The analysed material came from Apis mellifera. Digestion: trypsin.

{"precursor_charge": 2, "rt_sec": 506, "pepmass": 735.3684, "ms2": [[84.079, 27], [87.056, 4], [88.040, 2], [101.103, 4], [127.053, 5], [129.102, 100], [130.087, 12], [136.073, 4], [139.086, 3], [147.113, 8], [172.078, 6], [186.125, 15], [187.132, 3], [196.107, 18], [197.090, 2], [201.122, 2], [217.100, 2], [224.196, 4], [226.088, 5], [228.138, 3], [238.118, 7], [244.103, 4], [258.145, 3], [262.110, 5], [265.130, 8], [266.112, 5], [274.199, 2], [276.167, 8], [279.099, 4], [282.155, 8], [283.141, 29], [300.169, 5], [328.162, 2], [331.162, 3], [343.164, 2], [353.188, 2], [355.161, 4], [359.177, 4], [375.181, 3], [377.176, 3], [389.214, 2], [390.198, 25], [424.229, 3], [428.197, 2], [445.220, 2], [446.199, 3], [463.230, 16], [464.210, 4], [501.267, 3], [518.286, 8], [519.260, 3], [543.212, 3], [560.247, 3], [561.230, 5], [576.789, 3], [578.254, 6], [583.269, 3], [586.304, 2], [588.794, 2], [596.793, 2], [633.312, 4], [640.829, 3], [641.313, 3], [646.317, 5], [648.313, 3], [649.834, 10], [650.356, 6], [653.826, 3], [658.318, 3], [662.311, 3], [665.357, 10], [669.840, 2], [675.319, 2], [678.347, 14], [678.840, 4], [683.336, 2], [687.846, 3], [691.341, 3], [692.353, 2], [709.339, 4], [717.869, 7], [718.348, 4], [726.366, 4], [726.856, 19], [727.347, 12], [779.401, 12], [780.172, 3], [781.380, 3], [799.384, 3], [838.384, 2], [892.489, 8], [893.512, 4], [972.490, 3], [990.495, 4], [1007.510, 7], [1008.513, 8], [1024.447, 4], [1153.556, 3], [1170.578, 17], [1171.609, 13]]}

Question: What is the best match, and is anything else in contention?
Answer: NGKYDLNFKNEK 0.99

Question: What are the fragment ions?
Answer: 84.08 Imm-K-NH3; 87.06 a1; 88.04 Imm-D; 129.10 y1-H2O; 130.09 y1-NH3; 136.07 Imm-Y; 147.11 y1; 186.13 int(GK); 187.13 int(GK) iso1; 228.14 int(LN); 258.15 y2-H2O; 276.17 int(FK); 279.10 int(YD); 282.16 b3-H2O; 283.14 b3-NH3; 300.17 b3; 343.16 int(DLN); 390.20 y3; 445.22 b4-H2O; 446.20 b4-NH3; 463.23 b4; 464.21 int(GKYD); 501.27 y4-NH3; 518.29 y4; 519.26 int(FKNE); 560.25 b5-H2O; 561.23 b5-NH3; 576.79 y9-H2O(2+); 578.25 b5; 588.79 b10-H2O(2+); 640.83 y10-H2O(2+); 641.31 y10-NH3(2+); 649.83 y10(2+); 662.31 b11(2+); 665.36 y5; 669.84 y11-NH3(2+); 678.35 y11(2+); 678.84 y11(2+) iso1; 691.34 b6; 692.35 b6 iso1; 726.37 parent-H2O(2+); 726.86 parent-NH3(2+); 727.35 parent-NH3(2+) iso1; 779.40 y6; 892.49 y7; 990.50 y8-NH3; 1007.51 y8; 1008.51 y8 iso1; 1153.56 y9-NH3; 1170.58 y9

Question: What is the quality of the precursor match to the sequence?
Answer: By calculation the m/z is 735.3728, which means an error of -6.0 ppm.